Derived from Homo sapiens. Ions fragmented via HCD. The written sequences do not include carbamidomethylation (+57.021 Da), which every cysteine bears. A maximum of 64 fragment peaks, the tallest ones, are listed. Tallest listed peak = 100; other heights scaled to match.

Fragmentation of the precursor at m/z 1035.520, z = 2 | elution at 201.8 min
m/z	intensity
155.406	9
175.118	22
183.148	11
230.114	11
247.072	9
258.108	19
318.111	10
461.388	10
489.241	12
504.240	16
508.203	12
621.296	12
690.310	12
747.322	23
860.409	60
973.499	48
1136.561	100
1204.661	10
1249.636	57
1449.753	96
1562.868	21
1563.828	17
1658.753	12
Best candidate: YSQELSLLYLLQDDVDR (99%)
Calculated monoisotopic mass: 2069.0317 Da; Intensity explained: 80%; Taxon: Homo sapiens
Explained peaks:
175.118 y1
504.240 y4
747.322 y6
860.409 y7
973.499 y8
1136.561 y9
1249.636 y10
1449.753 y12
508.203 b4
621.296 b5
690.310 b6-H2O
230.114 QE-CO internal
258.108 QE internal